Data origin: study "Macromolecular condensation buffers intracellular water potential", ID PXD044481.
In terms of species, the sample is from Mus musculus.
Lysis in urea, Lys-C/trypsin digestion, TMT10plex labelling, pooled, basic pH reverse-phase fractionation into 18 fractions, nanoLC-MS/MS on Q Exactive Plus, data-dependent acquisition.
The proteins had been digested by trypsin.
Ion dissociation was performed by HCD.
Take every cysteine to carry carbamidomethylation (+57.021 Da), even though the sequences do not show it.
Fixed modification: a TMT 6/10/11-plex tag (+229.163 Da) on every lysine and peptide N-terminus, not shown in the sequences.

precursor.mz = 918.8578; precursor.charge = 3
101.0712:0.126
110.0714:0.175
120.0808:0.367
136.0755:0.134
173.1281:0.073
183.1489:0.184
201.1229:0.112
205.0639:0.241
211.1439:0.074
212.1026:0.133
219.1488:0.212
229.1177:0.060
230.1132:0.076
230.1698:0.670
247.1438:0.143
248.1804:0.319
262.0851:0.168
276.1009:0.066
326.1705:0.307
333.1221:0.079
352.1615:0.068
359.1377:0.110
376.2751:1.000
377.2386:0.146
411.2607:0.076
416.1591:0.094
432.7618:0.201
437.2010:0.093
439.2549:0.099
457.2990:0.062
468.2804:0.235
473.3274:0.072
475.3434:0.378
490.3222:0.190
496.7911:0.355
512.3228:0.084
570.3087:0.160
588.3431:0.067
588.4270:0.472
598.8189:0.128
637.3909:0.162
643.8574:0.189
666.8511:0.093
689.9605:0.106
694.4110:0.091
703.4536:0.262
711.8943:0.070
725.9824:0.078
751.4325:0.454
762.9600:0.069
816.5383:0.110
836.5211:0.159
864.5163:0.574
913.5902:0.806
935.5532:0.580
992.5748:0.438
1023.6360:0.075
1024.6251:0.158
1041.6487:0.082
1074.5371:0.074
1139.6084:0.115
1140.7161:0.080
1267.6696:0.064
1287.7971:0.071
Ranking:
* FLFGGLAGM(ox)GATVFVQPLDLVK | high, 99%
Modified residues: oxidation on M9
Theoretical neutral mass: 2753.5596 Da
Intensity explained: 76%
Bonds covered: 18 of 21
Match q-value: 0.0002
From protein: Mitochondrial 2-oxoglutarate/malate carrier protein (Slc25a11, Q9CR62)
Neutral mass: 2753.552 Da
Ion assignments:
376.2751 y1
913.5902 y6
230.1698 intact tag
935.5532 b7
864.5163 b6
588.4270 y3
751.4325 b5
992.5748 b8
475.3434 y2
120.0808 imm(F)
326.1705 int PLD
703.4536 y4
205.0639 int GM(ox)
219.1488 int VF-CO
490.3222 b2
183.1489 int PL-CO
262.0851 int GM(ox)G
637.3909 b3
836.5211 a6
1024.6251 y7-NH3
377.2386 b1
247.1438 int VF
212.1026 int GAT-H2O
101.0712 imm(Q)
1139.6084 b9
201.1229 int TV
816.5383 y5
439.2549 int PLDL
694.4110 b4
512.3228 y7-H2O^2
1041.6487 y7
1140.7161 y8
333.1221 int AGM(ox)G
230.1132 int GAT
1023.6360 y7-H2O
211.1439 int PL
173.1281 int TV-CO
276.1009 int AGM(ox)
1267.6696 b11
457.2990 y6^2
229.1177 int LD